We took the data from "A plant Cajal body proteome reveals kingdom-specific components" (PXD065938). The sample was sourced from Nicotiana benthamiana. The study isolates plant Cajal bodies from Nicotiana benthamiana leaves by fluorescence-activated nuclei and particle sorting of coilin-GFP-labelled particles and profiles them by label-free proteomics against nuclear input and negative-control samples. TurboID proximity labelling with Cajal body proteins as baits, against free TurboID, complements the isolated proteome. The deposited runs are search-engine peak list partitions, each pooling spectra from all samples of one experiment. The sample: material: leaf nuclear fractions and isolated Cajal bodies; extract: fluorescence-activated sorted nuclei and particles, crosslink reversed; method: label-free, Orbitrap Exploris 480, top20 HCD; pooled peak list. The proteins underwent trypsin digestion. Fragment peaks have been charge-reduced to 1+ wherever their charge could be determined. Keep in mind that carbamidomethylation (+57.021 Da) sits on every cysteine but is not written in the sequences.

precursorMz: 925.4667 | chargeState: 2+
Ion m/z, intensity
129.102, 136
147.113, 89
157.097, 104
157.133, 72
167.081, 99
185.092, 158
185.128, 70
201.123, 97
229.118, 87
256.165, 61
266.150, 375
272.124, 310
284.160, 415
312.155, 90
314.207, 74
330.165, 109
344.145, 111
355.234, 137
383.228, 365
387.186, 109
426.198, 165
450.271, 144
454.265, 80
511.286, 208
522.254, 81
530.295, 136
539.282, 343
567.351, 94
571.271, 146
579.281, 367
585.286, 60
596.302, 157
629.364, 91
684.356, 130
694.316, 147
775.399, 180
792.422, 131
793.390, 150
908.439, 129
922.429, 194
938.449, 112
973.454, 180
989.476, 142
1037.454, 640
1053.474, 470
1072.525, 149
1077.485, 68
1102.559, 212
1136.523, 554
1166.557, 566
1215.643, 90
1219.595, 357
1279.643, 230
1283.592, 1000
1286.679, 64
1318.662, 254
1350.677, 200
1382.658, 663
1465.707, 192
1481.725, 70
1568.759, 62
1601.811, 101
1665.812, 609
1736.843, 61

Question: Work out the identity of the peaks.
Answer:
ion	m/z
y6	694.316
y7	793.390
y8	922.429
y9	1037.454
y10	1136.523
y11	1283.592
y12	1382.658
y13	1481.725
y14	1568.759
y15	1665.812
y16	1736.843
b2	185.128
b6	567.351
y9-CH4SO	973.454
y10-CH4SO	1072.525
y11-CH4SO	1219.595
y12-CH4SO	1318.662
y15-CH4SO	1601.811
b5-H2O	450.271
a2	157.133
int. PSV-H2O	266.150
int. PSV	284.160
int. VDE	344.145
int. PSVV	383.228
int. PSVVF	530.295
int. PSVVFV	629.364

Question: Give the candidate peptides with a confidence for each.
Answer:
1. IAPSVVFVDEVDSM[+15.9949]LGR [probable, 90%]

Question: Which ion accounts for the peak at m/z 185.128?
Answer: m/z 185.128 is b2: the first 2 residues (IA), charge 1+.

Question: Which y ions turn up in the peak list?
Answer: y6, y7, y8, y9, y10, y11, y12, y13, y14, y15 and y16.

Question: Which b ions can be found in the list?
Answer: b2 and b6.